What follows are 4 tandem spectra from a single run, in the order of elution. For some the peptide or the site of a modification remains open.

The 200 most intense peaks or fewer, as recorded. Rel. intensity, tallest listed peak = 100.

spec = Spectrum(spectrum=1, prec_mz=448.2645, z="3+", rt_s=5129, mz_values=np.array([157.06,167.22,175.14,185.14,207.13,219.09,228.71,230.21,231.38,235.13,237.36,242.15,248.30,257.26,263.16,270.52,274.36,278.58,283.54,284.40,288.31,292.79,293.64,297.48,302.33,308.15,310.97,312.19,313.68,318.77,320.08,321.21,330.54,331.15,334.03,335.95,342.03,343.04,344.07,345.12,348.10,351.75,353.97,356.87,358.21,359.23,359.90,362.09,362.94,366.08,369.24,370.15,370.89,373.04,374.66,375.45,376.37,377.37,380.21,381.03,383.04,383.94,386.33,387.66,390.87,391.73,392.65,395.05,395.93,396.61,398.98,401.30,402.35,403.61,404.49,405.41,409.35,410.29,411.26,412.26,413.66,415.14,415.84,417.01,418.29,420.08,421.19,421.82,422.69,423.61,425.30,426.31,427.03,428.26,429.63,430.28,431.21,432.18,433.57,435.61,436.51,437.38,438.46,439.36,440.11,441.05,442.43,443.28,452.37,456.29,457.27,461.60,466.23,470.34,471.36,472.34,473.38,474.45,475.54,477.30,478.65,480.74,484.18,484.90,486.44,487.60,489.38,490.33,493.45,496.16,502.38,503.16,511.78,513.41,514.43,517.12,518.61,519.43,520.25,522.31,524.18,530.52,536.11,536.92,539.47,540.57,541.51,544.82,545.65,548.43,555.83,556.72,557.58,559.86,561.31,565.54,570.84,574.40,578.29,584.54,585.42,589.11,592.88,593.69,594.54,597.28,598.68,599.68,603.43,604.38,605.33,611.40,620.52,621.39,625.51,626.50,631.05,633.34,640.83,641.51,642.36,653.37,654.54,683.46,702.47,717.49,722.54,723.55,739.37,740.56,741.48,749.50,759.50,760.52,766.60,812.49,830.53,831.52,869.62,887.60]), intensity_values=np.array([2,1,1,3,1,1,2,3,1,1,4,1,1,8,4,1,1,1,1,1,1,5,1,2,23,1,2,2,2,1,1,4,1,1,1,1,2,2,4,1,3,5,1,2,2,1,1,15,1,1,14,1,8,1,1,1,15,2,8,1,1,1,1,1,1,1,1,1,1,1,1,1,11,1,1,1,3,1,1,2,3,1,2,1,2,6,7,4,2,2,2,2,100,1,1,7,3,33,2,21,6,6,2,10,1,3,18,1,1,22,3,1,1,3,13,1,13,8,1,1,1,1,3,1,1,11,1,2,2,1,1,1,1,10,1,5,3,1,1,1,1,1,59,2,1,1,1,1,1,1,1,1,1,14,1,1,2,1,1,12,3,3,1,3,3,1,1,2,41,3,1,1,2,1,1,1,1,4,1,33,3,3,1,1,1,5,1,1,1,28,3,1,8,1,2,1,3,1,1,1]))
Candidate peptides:
- [TMT6plex]-QLLGVFSGHR [99%]
Intensity explained: 35%
Backbone bonds with an ion: 7 of 9
Precursor neutral mass: 1341.772 Da
Termini: one end was not made by the enzyme
Fragment ions: 369.24 = y3, 456.29 = y4, 603.43 = y5, 302.33 = y5++, 351.75 = y6++, 759.50 = y7, 380.21 = y7++, 358.21 = b1, 471.36 = b2, 584.54 = b3, 641.51 = b4, 740.56 = b5, 370.89 = b5++, 439.36 = y4-NH3, 362.09 = b5-H2O++, 435.61 = b6-H2O++, 442.43 = p-H2O+++, 370.15 = y3 iso1, 457.27 = y4 iso1, 472.34 = b2 iso1, 585.42 = b3 iso1, 604.38 = y5 iso1, 642.36 = b4 iso1, 760.52 = y7 iso1

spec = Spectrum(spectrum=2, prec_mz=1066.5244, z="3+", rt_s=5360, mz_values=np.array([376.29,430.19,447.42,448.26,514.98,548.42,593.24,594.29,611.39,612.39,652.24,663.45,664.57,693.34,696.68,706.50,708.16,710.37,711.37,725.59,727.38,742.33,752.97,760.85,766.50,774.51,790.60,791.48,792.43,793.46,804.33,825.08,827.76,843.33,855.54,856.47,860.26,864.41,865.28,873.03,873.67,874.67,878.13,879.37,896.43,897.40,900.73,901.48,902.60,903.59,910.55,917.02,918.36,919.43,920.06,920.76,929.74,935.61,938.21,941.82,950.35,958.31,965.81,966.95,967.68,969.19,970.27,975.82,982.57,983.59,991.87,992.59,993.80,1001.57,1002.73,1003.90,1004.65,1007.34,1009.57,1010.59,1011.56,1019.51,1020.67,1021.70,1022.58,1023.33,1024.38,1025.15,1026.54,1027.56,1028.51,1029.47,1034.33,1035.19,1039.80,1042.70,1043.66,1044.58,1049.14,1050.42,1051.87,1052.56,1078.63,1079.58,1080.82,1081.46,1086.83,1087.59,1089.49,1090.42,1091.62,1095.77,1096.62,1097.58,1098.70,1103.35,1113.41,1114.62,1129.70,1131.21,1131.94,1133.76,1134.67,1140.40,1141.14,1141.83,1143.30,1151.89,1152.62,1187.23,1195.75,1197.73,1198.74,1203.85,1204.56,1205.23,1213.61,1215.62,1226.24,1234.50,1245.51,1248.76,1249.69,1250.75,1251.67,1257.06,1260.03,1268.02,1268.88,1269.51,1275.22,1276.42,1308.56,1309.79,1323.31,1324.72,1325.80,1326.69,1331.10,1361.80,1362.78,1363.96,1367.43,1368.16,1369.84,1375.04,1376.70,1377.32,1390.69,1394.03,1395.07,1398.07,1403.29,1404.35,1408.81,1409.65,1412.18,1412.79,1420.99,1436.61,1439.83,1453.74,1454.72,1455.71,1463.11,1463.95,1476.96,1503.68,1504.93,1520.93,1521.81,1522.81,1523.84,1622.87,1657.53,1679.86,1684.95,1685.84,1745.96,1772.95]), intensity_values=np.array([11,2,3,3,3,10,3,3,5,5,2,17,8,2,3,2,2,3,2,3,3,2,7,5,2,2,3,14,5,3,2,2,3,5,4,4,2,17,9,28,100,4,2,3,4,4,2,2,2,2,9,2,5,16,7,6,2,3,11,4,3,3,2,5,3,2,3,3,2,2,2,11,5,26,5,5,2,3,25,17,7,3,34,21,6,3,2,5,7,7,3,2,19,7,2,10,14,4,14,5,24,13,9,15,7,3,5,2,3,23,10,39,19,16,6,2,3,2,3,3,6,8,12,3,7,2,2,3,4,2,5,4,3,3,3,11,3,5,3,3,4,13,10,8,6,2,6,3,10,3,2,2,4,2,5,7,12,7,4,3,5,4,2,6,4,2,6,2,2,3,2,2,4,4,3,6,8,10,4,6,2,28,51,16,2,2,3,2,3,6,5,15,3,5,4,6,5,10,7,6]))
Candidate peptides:
- TSNHVGNGEISPMEPQGTLDITQQDTAK[TMT6plex] [99%]
Intensity explained: 25%
Backbone bonds with an ion: 15 of 27
Precursor neutral mass: 3196.551 Da
Fragment ions: 376.29 = y1, 447.42 = y2, 548.42 = y3, 663.45 = y4, 791.48 = y5, 1020.67 = y7, 1133.76 = y8, 1248.76 = y9, 1361.80 = y10, 873.03 = y14++, 1051.87 = y17++, 710.37 = b7, 896.43 = b9, 1009.57 = b10, 1324.72 = b13, 1453.74 = b14, 1325.80 = b25++, 1042.70 = y17-H2O++, 992.59 = b10-NH3, 1078.63 = b11-H2O, 1079.58 = b11-NH3, 664.57 = y4 iso1, 792.43 = y5 iso1, 1010.59 = b10 iso1, 1021.70 = y7 iso1, 1249.69 = y9 iso1

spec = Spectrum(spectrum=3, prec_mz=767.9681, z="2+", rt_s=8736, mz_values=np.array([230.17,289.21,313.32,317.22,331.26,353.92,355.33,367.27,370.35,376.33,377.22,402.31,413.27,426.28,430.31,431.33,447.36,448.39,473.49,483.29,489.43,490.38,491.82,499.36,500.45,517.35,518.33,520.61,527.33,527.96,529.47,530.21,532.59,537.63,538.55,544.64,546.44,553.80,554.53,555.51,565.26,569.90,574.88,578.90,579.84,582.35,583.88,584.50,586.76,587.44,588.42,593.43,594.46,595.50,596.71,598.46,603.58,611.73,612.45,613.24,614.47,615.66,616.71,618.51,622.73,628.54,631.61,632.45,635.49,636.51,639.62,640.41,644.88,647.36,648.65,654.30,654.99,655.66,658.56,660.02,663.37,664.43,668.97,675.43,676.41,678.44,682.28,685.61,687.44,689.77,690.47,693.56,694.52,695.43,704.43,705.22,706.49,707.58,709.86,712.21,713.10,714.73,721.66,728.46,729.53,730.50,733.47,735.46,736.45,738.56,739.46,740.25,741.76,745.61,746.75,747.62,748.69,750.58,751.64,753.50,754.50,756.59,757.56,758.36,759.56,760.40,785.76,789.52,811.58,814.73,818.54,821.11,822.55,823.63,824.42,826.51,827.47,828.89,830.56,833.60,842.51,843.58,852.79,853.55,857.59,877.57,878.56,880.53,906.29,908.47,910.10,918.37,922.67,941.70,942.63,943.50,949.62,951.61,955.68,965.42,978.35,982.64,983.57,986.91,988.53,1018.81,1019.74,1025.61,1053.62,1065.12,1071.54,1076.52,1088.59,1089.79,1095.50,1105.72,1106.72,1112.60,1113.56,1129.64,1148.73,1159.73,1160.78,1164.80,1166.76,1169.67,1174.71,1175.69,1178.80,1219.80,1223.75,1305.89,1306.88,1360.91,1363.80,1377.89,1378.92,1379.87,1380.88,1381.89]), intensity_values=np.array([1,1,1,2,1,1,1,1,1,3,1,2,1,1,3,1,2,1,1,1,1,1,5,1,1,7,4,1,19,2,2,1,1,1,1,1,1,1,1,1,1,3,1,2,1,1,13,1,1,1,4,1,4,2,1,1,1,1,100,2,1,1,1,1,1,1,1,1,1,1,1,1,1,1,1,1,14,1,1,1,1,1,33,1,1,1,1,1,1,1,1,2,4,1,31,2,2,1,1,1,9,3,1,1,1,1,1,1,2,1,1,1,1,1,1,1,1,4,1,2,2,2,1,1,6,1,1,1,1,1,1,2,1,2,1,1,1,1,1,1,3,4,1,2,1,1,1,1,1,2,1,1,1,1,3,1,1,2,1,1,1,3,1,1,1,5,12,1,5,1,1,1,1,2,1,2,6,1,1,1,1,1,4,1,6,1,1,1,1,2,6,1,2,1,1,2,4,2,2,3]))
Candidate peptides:
- [TMT6plex]-SLSPVEVFAK[TMT6plex] [90%]
Intensity explained: 6%
Backbone bonds with an ion: 7 of 9
Precursor neutral mass: 1533.922 Da
Termini: one end was not made by the enzyme
Fragment ions: 376.33 = y1, 447.36 = y2, 594.46 = y3, 693.56 = y4, 1018.81 = y7, 1105.72 = y8, 317.22 = b1, 517.35 = b3, 842.51 = b6, 377.22 = y1 iso1

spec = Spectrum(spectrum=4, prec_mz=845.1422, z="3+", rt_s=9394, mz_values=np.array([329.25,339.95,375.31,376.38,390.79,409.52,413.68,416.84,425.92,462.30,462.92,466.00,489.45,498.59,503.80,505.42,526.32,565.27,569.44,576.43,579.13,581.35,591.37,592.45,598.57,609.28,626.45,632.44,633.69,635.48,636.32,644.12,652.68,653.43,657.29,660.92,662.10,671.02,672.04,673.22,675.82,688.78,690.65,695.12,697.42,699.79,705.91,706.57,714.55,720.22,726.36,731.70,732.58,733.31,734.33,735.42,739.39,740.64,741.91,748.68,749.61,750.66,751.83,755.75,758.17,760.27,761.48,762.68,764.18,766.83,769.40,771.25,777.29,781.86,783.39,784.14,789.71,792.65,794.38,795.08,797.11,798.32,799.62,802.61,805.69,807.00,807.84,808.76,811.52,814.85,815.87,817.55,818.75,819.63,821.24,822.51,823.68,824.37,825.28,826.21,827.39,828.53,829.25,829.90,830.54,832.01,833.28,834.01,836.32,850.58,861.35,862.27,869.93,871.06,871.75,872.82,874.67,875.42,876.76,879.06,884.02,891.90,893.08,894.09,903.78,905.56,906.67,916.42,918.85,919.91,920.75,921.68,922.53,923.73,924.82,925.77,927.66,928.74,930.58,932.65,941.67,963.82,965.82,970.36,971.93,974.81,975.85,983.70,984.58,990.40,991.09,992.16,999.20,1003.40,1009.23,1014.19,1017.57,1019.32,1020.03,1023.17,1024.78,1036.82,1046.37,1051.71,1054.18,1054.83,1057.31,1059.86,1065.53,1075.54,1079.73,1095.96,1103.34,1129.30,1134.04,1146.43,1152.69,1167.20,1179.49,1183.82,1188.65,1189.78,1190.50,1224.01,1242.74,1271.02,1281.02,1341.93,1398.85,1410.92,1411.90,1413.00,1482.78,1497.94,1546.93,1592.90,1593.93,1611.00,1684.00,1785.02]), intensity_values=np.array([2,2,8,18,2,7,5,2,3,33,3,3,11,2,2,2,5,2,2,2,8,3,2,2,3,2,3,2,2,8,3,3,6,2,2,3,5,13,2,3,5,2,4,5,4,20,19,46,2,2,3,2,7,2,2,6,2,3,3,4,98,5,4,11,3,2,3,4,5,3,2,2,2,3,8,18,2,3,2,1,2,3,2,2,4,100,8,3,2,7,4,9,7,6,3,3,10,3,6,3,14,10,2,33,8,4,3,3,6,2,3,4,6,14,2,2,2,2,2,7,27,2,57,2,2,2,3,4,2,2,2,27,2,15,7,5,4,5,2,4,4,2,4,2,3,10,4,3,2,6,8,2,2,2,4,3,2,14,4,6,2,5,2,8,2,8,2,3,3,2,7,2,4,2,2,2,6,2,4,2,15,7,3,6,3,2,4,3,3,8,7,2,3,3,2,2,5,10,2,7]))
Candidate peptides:
- [TMT6plex]-VIRPLDQPSS[Formyl]FDATPYIK[TMT6plex] [55%]
- [TMT6plex]-VIRPLDQPS[Formyl]SFDATPYIK[TMT6plex] [35%]
Precursor neutral mass: 2532.405 Da
Fragment ions, taking the likeliest candidate: 376.38 = y1, 489.45 = y2, 749.61 = y4, 921.68 = y6, 1482.78 = y11, 1611.00 = y12, 598.57 = b3, 923.73 = b6, 462.30 = b6++, 1051.71 = b7, 1497.94 = b11, 807.00 = b12++, 1684.00 = b13, 1785.02 = b14, 893.08 = b14++, 1023.17 = b16++, 906.67 = b6-NH3, 884.02 = b14-H2O++, 750.66 = y4 iso1, 922.53 = y6 iso1, 924.82 = b6 iso1

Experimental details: Sample: Homo sapiens. Enzyme used for proteolysis: trypsin. Precursors were fragmented using CID; instrument: Orbitrap Fusion Lumos. Expect fragment mass errors of up to 0.5 m/z.